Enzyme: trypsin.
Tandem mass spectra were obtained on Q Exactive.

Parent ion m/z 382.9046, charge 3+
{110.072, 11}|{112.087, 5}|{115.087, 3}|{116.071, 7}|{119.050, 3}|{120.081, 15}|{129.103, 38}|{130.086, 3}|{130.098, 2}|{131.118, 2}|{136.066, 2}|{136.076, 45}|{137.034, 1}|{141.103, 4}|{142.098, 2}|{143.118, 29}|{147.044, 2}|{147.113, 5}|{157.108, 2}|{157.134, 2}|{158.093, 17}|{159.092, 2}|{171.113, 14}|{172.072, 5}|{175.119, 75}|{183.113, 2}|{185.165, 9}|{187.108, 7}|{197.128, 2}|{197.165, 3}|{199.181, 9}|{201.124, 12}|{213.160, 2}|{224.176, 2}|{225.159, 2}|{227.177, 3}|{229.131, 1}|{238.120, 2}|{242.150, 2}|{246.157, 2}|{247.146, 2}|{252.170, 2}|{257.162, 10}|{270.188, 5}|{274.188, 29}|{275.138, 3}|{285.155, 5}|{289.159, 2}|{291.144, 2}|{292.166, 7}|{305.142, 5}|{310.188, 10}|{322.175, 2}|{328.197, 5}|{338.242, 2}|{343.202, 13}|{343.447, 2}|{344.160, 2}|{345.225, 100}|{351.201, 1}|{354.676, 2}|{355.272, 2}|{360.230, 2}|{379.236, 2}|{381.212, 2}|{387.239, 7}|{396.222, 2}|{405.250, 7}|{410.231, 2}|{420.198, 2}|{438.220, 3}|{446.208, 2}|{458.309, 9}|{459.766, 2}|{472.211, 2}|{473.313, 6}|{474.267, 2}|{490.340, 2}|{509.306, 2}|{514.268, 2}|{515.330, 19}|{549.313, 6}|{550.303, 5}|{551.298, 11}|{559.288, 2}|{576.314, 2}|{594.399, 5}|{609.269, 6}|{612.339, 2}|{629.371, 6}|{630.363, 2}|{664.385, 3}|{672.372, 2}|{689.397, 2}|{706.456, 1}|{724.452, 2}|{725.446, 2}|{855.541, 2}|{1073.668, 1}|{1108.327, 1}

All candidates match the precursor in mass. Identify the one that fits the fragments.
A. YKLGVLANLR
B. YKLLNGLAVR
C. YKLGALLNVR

Final answer: B, YKLLNGLAVR.

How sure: high
Fragment assignments:
112.087: imm(R-NH3)
136.076: imm(Y)
143.118: GL-CO internal
157.108: y1-H2O
158.093: y1-NH3
171.113: GL internal
172.072: NG internal
175.119: y1
199.181: LL-CO internal
227.177: LL internal
242.150: GLA internal
257.162: y2-NH3
274.188: y2
275.138: b2-NH3
285.155: LNG internal
292.166: b2
328.197: y3-NH3
345.225: y3
355.272: KLL internal
387.239: b3-H2O
405.250: b3
458.309: y4
515.330: y5
629.371: y6
672.372: b6-NH3
689.397: b6
855.541: y8